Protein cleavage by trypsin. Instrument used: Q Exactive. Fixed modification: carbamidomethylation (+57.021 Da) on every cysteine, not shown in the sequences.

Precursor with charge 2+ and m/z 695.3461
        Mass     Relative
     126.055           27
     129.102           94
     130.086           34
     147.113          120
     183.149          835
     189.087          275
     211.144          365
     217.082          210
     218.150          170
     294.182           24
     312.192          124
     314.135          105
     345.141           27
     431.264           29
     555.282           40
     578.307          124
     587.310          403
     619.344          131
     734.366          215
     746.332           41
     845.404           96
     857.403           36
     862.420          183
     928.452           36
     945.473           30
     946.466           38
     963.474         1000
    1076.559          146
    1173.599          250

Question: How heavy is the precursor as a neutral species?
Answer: Evaluating 2 × (m/z − 1.00728) gives 1388.678 Da.

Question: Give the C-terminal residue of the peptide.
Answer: K, that is, lysine.

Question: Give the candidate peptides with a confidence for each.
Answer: SEPITQDSTNVAK - almost certain, 99%

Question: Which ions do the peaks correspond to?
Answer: y1 147.113, y2 218.150, y4 431.264, y6 619.344, y7 734.366, y8 862.420, y9 963.474, y10 1076.559, y11 1173.599, y11++ 587.310, b2 217.082, b3 314.135, y1-H2O 129.102, y1-NH3 130.086, y8-NH3 845.404, y9-H2O 945.473, y11-H2O++ 578.307, a2 189.087, int PI-CO 183.149, int PI 211.144, int PIT-H2O 294.182, int PIT 312.192, int TQD 345.141, int PITQD 555.282